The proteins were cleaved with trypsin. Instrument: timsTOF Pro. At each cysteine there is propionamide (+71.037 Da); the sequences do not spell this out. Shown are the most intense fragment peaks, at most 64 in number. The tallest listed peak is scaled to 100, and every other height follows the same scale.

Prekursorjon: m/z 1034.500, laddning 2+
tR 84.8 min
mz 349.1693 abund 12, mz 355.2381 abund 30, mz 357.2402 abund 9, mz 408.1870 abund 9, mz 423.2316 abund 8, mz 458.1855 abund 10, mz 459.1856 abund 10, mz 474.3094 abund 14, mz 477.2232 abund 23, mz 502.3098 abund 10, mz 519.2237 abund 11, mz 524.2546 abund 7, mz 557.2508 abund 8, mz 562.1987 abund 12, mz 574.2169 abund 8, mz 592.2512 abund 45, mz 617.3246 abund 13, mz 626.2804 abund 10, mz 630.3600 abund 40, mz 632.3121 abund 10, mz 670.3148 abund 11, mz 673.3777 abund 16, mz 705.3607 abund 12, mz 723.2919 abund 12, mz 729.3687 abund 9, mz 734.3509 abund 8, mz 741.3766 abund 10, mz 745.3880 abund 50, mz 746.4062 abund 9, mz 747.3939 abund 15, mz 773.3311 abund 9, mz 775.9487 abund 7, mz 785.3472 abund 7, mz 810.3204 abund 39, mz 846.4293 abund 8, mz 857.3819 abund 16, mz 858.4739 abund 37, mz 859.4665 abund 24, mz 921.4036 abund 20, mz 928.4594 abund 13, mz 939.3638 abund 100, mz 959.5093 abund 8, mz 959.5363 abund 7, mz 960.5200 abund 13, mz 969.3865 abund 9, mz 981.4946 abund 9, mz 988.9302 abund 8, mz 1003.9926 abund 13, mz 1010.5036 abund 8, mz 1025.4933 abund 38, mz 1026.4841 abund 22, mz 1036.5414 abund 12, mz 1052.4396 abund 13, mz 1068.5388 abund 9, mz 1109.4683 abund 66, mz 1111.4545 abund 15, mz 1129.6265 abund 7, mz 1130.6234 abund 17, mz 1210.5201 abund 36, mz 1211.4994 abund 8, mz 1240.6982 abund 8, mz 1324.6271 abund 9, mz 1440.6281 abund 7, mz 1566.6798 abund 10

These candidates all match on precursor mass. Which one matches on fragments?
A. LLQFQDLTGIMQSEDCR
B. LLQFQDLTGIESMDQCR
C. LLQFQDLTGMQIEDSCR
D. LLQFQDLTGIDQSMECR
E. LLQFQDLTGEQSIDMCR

Which one? B, LLQFQDLTGIESMDQCR.

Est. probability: 0.99
Ions assigned:
| m/z | ion |
|---|---|
| 349.1693 | y2+ |
| 355.2381 | b3+ |
| 474.3094 | a4+ |
| 477.2232 | y3+ |
| 502.3098 | b4+ |
| 519.2237 | internal QFQD |
| 592.2512 | y4+ |
| 630.3600 | b5+ |
| 723.2919 | y5+ |
| 745.3880 | b6+ |
| 810.3204 | y6+ |
| 857.3819 | y14++ |
| 858.4739 | b7+ |
| 921.4036 | y15++ |
| 939.3638 | y7+ |
| 959.5093 | b8+ |
| 1025.4933 | p-H2O++ |
| 1052.4396 | y8+ |
| 1109.4683 | y9+ |
| 1129.6265 | b10+ |
| 1210.5201 | y10+ |
| 1566.6798 | y13+ |